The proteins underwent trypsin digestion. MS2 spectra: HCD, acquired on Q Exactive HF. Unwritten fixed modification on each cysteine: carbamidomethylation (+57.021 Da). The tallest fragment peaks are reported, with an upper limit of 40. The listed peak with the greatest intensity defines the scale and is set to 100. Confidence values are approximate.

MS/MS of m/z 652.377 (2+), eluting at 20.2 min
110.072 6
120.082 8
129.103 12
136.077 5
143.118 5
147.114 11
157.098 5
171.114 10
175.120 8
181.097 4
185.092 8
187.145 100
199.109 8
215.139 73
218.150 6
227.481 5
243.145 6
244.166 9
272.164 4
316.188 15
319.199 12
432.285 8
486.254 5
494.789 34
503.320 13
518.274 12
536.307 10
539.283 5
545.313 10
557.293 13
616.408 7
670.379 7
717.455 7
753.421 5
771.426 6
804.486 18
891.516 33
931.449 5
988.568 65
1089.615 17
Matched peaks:
129.103,y1-H2O
147.114,y1
157.098,internal PS-CO
171.114,internal TP-CO
181.097,internal TP-H2O
185.092,internal PS
187.145,a2
199.109,internal TP
215.139,b2
218.150,y2
316.188,b3
319.199,y3
432.285,y4
486.254,internal PSSTL
494.789,y10++
503.320,y5
536.307,y11-H2O++
545.313,y11++
557.293,internal PSSTLA
616.408,y6
717.455,y7
804.486,y8
891.516,y9
988.568,y10
1089.615,y11
Sequences that fit:
1. TLTPSSTLAITAK	very high, 99%
PTMs: none; Formula: C57H102N14O20; Monoisotopic mass: 1302.7395 Da; Bonds covered: 11 of 12; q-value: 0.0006; Residues the ladder does not order: T1-L2